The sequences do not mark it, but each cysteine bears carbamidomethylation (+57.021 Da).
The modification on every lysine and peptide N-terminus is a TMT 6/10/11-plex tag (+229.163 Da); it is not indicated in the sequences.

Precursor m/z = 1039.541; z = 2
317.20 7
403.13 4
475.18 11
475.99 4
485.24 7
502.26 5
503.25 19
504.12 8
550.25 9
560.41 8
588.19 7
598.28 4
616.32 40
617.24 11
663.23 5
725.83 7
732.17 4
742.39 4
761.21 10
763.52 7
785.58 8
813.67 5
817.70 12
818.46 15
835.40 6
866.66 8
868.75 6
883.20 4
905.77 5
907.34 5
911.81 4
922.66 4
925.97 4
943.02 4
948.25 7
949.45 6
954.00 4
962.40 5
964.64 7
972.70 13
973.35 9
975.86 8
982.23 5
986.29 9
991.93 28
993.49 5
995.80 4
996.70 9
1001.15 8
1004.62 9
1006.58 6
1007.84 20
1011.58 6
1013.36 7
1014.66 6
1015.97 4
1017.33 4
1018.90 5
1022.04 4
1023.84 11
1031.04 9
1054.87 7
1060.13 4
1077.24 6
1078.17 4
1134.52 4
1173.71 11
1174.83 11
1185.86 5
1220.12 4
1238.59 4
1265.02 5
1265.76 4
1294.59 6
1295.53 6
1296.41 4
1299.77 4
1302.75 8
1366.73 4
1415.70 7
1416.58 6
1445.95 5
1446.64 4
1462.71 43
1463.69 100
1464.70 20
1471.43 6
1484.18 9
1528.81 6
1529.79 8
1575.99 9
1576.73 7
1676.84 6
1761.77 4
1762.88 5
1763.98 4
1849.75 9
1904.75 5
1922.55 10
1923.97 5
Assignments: 317.20 = b1, 403.13 = y3, 475.18 = a2, 485.24 = b2-H2O, 503.25 = b2, 504.12 = b2 M+1, 550.25 = y4, 598.28 = b3-H2O, 616.32 = b3, 617.24 = b3 M+1, 663.23 = y5, 973.35 = a7, 1294.59 = y11, 1295.53 = y11 M+1, 1302.75 = b10, 1415.70 = b11, 1416.58 = b11 M+1, 1462.71 = y13, 1528.81 = b12, 1761.77 = y15, 1762.88 = y15 M+1
Proposed sequence: SWLPAGCETAILFPMR
Probability correct: 0.99
Calculated mass: 2077.0692 Da
Bonds covered: 8 of 15
Species: Homo sapiens

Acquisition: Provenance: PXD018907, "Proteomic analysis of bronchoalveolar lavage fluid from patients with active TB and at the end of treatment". The sample was prepared from Homo sapiens. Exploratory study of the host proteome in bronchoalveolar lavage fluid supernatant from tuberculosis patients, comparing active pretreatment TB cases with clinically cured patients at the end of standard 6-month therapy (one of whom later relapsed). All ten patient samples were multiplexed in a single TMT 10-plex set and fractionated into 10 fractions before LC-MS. Recorded for this sample: material: bronchoalveolar lavage fluid supernatant; mixed groups: active TB pretreatment and end of treatment in one TMT set; extract: albumin and IgG depleted, C18 StageTip fractionated peptides; fraction: fraction 9. Digestion was done with trypsin. For these measurements the instrument was Orbitrap Fusion Lumos and fragmentation was done by CID. The fragment scans are low resolution (about ±0.5 m/z).